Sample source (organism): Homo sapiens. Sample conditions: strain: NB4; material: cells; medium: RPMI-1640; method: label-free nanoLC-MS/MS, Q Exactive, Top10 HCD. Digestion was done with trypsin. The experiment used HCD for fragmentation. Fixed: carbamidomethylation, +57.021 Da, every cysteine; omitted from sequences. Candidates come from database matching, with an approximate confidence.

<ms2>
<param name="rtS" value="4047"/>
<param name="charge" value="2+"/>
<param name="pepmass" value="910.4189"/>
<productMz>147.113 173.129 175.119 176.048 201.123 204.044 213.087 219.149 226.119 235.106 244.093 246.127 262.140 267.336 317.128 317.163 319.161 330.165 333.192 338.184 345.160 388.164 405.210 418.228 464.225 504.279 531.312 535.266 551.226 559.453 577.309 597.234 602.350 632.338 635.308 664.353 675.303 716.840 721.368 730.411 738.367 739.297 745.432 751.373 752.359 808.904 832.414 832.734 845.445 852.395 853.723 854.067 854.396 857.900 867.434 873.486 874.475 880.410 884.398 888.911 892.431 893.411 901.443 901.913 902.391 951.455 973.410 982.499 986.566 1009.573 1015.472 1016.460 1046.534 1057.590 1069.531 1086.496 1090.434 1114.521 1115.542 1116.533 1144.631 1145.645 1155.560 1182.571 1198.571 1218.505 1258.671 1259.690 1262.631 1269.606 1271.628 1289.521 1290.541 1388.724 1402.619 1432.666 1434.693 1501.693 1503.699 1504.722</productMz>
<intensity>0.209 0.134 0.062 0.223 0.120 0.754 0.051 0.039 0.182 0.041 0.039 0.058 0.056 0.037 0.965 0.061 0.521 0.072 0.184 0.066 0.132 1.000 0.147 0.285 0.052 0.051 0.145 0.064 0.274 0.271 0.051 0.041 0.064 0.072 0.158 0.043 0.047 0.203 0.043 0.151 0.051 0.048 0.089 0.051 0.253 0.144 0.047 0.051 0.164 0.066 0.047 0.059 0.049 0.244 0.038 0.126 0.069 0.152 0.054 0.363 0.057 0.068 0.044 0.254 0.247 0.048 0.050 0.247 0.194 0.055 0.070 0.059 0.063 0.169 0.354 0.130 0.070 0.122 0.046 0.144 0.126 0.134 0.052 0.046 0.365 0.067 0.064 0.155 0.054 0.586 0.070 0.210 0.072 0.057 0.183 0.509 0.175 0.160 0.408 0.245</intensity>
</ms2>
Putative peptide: (+43.01)-CIAYAESHDQALVGDK, 0.99
Elemental formula: C76H118N22O28S | Precursor mass error: +1.4 ppm | Intensity explained: 59% | Bonds covered: 15 of 15 | Precursor neutral mass: 1818.823 Da | Stretches of unproven order: none
Peak annotations: 147.113 is y_1, 262.140 is y_2, 319.161 is y_3, 418.228 is y_4, 531.312 is y_5, 602.350 is y_6, 730.411 is y_7, 845.445 is y_8, 982.499 is y_9, 1069.531 is y_10, 535.266 is y_10++, 1198.571 is y_11, 1269.606 is y_12, 635.308 is y_12++, 1432.666 is y_13, 716.840 is y_13++, 1503.699 is y_14, 752.359 is y_14++, 808.904 is y_15++, 204.044 is b_1, 317.128 is b_2, 388.164 is b_3, 551.226 is b_4, 1090.434 is b_9, 1218.505 is b_10, 1289.521 is b_11, 1402.619 is b_12, 1501.693 is b_13, 176.048 is a_1, 901.913 is prec-NH3++, 235.106 is int AY, 244.093 is int DQ